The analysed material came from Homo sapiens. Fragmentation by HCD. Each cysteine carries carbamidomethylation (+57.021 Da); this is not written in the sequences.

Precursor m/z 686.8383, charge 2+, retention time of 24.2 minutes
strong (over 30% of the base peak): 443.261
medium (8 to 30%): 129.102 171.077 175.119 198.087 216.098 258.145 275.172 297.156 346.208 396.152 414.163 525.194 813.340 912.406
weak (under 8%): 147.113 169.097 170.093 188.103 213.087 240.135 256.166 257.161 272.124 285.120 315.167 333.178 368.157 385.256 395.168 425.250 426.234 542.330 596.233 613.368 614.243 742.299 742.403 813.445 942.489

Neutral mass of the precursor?
Using (m/z − 1.00728) × 2, the mass is 1371.662 Da.

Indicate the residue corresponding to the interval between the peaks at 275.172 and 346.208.
Between the peaks lies a gap of 71.036, matching alanine (A), for which the residue mass is 71.037.

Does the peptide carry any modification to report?
No, none.

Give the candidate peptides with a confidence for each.
QSGGTEAEAVPAQK
Chance of being right: 99%

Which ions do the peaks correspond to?
  443.261 y_4+
  297.156 internal PAQ
  258.145 y_2-NH3+
  813.340 b_9-H2O+
  275.172 y_2+
  216.098 b_2+
  198.087 b_2-H2O+
  912.406 b_10-H2O+
  414.163 b_5-NH3+
  129.102 y_1-H2O+
  346.208 y_3+
  742.299 b_8-H2O+
  813.445 y_8+
  542.330 y_5+
  257.161 y_2-H2O+
  613.368 y_6+
  147.113 y_1+
  426.234 y_4-NH3+
  742.403 y_7+
  188.103 a_2+
  942.489 y_9+
  614.243 b_7-NH3+
  169.097 internal PA
  272.124 internal AEA
  425.250 y_4-H2O+

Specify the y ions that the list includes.
y1, y2, y3, y4, y5, y6, y7, y8 and y9.

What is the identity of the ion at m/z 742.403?
That's y_7+ at m/z 742.403, in other words the last 7 residues (EAVPAQK), charge 1+.

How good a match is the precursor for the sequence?
Against the calculated m/z of 686.8388, the error is -0.7 ppm.